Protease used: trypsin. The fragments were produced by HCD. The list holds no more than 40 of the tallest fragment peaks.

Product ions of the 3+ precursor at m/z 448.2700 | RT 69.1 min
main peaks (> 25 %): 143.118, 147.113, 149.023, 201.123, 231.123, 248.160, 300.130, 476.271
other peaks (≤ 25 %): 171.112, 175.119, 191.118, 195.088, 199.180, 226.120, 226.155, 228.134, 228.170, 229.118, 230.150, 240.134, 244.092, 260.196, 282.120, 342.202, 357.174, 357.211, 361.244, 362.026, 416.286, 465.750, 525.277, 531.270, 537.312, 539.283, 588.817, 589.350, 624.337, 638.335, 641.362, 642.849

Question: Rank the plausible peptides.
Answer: GIVKENIIDLTK - firm, 99%

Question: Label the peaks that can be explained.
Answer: 143.118: a2 | 147.113: y1 | 171.112: b2 | 201.123: int. ID-CO | 228.134: int. NI | 228.170: int. VK | 229.118: int. ID | 230.150: y2-H2O | 244.092: int. EN | 248.160: y2 | 342.202: int. IID | 357.174: int. ENI | 357.211: int. VKE | 361.244: y3 | 476.271: y4 | 537.312: y9++ | 589.350: y5 | 624.337: b6-NH3 | 641.362: b6

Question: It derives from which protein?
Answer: Major allergen Equ c 1 (Q95182), residues 161 to 172; the same sequence is also encoded elsewhere (other genes: 2).

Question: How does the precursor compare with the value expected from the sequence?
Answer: Theory gives m/z 448.2695; the error is then +1.0 ppm.